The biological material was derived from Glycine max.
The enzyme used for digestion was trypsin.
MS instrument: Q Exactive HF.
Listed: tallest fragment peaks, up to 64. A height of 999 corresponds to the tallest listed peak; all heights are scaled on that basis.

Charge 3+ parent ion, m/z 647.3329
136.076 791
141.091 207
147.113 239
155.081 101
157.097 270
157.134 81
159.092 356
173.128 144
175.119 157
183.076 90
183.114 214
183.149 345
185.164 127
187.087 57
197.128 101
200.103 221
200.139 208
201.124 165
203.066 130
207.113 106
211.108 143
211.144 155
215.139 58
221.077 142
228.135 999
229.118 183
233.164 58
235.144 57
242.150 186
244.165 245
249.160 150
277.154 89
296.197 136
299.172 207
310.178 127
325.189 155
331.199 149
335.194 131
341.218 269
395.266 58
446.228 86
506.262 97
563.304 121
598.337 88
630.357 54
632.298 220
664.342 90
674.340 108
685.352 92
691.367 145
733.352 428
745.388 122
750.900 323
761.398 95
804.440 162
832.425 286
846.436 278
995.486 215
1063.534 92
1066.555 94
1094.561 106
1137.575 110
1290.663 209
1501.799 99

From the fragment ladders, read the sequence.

With a charge of 3+, the precursor at m/z 647.3329 amounts to 1938.977 Da as a neutral molecule.

y series, C-terminal end first, starting from the mass of water plus a proton (19.018):
y1 147.113: +128.095 = K
y2 244.165: +97.052 = P
y3 331.199: +87.034 = S
y4 446.228: +115.029 = D
y5 632.298: +186.070 = W
y6 733.352: +101.054 = T
y7 846.436: +113.084 = L/I
Step from the last y ion to MH+: 1093.55 = an unassigned stretch

b ladder as read from the N-terminus, with a proton (1.007) as the base:
b2 200.139: +199.132 = possibly A + K
b(n) 685.352: +485.213 = an unassigned stretch
b(n) 832.425: +147.073 = F
b(n) 995.486: +163.061 = Y
b(n) 1094.561: +99.075 = V

Sequence with mass gaps: <199.132><485.213>FYVLTWDSPK. Leu and Ile weigh the same, so both are written L.

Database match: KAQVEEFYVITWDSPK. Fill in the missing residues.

The gap of 199.132 is KA, calculated 199.132.
The gap of 485.213 is QVEE, calculated 485.212.
The peptide's calculated mass is 1938.973 Da.

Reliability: 99%
Fragment matches: 147.113 y1 | 244.165 y2 | 331.199 y3 | 446.228 y4 | 632.298 y5 | 733.352 y6 | 846.436 y7 | 200.139 b2 | 685.352 b6 | 832.425 b7 | 995.486 b8 | 1094.561 b9 | 157.097 y3-H2O^2 | 183.114 b2-NH3 | 1290.663 b11-H2O | 1066.555 a9 | 299.172 int. AQV | 136.076 Imm-Y | 159.092 Imm-W